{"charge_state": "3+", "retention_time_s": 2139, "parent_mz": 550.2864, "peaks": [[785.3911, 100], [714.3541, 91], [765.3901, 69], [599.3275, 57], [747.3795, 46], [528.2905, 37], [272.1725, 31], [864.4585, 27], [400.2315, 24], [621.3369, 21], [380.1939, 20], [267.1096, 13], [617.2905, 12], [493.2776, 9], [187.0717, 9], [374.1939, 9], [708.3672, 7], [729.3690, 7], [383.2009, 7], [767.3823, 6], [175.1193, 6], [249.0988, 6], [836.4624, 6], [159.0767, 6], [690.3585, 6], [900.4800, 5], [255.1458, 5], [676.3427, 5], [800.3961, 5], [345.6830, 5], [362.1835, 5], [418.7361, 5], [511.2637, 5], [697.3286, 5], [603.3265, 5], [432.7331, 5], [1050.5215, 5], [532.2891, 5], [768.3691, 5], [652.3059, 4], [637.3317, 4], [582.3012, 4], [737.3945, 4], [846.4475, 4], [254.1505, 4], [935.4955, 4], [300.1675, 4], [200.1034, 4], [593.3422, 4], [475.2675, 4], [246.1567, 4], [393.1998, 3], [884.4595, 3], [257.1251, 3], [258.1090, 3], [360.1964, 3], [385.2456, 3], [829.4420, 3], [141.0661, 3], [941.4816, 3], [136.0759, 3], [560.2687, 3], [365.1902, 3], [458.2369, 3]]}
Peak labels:
| m/z | ion |
|---|---|
| 175.1193 | y1 |
| 272.1725 | y2 |
| 400.2315 | y3 |
| 528.2905 | y4 |
| 599.3275 | y5 |
| 300.1675 | y5 2+ |
| 714.3541 | y6 |
| 785.3911 | y7 |
| 393.1998 | y7 2+ |
| 884.4595 | y8 |
| 941.4816 | y9 |
| 267.1096 | b2 |
| 380.1939 | b3 |
| 493.2776 | b4 |
| 621.3369 | b6 |
| 708.3672 | b7 |
| 765.3901 | b8 |
| 383.2009 | b8 2+ |
| 864.4585 | b9 |
| 432.7331 | b9 2+ |
| 935.4955 | b10 |
| 1050.5215 | b11 |
| 255.1458 | y2-NH3 |
| 511.2637 | y4-NH3 |
| 582.3012 | y5-NH3 |
| 697.3286 | y6-NH3 |
| 767.3823 | y7-H2O |
| 768.3691 | y7-NH3 |
| 249.0988 | b2-H2O |
| 362.1835 | b3-H2O |
| 475.2675 | b4-H2O |
| 532.2891 | b5-H2O |
| 603.3265 | b6-H2O |
| 690.3585 | b7-H2O |
| 345.6830 | b7-H2O 2+ |
| 747.3795 | b8-H2O |
| 374.1939 | b8-H2O 2+ |
| 846.4475 | b9-H2O |
| 593.3422 | a6 |
| 737.3945 | a8 |
| 836.4624 | a9 |
| 141.0661 | internal AS-H2O |
| 159.0767 | internal AS |
| 187.0717 | internal AD |
| 200.1034 | internal AQ |
| 257.1251 | internal QQ |
| 258.1090 | internal ADA |
Proposed sequence: EHILGASGVADAQQPR - 99%
Mods: none | Calculated monoisotopic mass: 1647.8329 Da | Error: +2.7 ppm | Intensity explained: 90% | Backbone bonds with an ion: 13 of 15 | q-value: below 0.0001 | Protein match: Nidogen-1 (LOC100766031, A0A8C2LYQ4) | Location: 853-868 | Species: Cricetulus griseus | Observed mass: 1647.837 Da | Order not shown by the fragments: E1-H2, G5-A6

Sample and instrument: Organism of origin: Cricetulus griseus. Recorded for this sample: strain: CHO-K1GS (non-antibody producing); material: cell pellet; medium: CD FortiCHO with 4 mM L-glutamine; treatment: cycloheximide before harvest; dose: 100 µg/ml for 5 min; time: 96 h (exponential phase). The digesting enzyme was trypsin. Measured on Orbitrap Eclipse (HCD).